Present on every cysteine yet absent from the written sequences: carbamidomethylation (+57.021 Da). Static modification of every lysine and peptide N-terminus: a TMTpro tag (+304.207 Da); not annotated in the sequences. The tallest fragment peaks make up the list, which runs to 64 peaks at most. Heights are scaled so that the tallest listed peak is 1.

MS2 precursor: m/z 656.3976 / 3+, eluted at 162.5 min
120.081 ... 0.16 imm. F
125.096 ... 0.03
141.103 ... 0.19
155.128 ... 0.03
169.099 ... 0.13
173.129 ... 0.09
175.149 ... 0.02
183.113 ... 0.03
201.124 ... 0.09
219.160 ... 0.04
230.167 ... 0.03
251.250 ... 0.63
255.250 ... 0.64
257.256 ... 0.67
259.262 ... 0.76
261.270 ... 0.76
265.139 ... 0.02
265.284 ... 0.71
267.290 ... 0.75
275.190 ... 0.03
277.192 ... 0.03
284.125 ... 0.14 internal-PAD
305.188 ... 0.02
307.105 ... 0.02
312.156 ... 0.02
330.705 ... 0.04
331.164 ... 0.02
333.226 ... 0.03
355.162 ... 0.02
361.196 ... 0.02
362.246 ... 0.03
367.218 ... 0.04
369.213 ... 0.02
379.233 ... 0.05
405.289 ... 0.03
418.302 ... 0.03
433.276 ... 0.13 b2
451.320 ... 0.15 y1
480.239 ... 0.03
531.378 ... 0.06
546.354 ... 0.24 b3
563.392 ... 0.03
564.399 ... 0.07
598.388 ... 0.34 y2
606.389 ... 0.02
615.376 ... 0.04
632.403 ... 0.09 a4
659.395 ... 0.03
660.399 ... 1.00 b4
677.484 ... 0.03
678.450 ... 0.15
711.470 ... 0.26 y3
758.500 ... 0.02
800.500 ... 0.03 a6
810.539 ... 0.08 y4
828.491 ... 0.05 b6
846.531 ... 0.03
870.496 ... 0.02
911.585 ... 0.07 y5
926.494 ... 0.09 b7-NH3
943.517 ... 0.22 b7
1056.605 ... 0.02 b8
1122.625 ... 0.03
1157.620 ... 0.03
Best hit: GALNPADITVLFK
Estimated confidence: confident
Modified residues: only the fixed ones
Chemical formula: C79[13C]14H153N17[15N]4O24
Calculated monoisotopic mass: 1966.1748 Da
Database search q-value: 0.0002
Precursor neutral mass: 1966.171 Da

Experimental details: The sample was sourced from Cricetulus griseus. Sample details: run type: fraction series; strain: CHO-K1 GS; material: cells; extract: tryptic peptides, high pH reversed-phase fraction; fraction: fraction 4. Peptides were produced with trypsin as the protease. Spectrometer: timsTOF Pro.